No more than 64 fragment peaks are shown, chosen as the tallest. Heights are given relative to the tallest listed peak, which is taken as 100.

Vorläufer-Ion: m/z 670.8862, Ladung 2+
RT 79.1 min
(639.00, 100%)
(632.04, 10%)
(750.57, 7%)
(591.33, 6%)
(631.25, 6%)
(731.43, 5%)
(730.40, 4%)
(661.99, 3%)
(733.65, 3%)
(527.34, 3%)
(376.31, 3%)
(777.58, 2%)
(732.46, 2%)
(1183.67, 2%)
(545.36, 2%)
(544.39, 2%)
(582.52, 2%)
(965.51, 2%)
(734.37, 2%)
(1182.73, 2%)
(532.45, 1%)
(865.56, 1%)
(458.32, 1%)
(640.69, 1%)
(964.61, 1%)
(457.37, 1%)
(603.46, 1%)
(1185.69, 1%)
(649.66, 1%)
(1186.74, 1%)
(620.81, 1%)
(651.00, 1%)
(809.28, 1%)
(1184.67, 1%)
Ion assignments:
  376.31 y1
  532.45 y3
  750.57 y5
  591.33 b3
  965.51 b7
  661.99 precursor-H2O²⁺
Sequences that fit:
- [TMT6plex]-M[Oxidation]VDFAGVK[TMT6plex] 90%
Formula: C55[13C]8H103N11[15N]2O16S
Theoretical neutral mass: 1339.7576 Da
Error: +0.2 ppm
Explained intensity: 12%
Bond coverage: 3 of 7
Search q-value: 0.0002
Protein match: Catechol O-methyltransferase (COMT, P21964)
Position in protein: 152-159
Species: Homo sapiens
Precursor neutral mass: 1339.758 Da
Order not fixed by the main ion series: M1-D3, F4-A5, G6-V7

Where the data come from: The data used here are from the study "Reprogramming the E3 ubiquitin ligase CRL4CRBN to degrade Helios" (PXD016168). The analysed material came from Homo sapiens. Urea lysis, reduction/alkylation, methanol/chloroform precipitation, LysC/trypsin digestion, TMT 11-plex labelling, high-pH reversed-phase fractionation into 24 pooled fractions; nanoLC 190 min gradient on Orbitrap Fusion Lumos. Recorded for this sample: run type: fraction series; strain: Jurkat; material: cells; health: T-cell acute lymphoblastic leukemia cell line; time: 4 hours; tmt channels: vehicle (DMSO) x3, ALV1 1 µM, ALV2 1 µM; fraction: 17. Digestion protease: trypsin. Tandem mass spectra were obtained on Orbitrap Fusion Lumos by means of CID fragmentation. Fragment tolerance: 0.5 m/z.